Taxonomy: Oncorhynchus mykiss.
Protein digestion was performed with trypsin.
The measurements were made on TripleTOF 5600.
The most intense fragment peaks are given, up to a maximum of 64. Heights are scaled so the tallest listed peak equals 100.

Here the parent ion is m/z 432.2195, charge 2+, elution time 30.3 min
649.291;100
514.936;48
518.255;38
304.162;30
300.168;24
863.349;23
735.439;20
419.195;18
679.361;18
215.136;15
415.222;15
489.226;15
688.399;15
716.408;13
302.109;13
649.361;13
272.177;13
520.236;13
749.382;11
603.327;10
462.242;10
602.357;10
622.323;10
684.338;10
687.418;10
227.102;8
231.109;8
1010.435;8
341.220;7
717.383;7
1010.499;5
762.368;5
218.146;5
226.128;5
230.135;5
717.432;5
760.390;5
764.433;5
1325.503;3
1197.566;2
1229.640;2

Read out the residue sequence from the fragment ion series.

The precursor sits at m/z 432.2195 with charge 2+, so the neutral mass is 862.424 Da.

y ladder as read from the C-terminus, with water plus a proton (19.018) as the base:
y2 304.162: +285.144 = a gap that could be E + R, or V + W
y3 419.195: +115.033 = D
y4 518.255: +99.060 = V
y5 649.291: +131.036 = M
y6 762.368: +113.077 = L/I
Difference between MH+ and the last y ion: 101.06 = T

Reading, N- to C-terminus: TLMVD(285.144 Da) (unresolved stretches are given as masses). L stands for leucine or isoleucine, which have the same mass.

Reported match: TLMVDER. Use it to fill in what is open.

285.144 = ER (calculated 285.144)
Total: 862.422 Da calculated, 862.424 Da from the precursor.

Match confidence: confident, 99%
Matched peaks: 304.162 is y2+ | 419.195 is y3+ | 518.255 is y4+ | 649.291 is y5+ | 762.368 is y6+ | 215.136 is b2+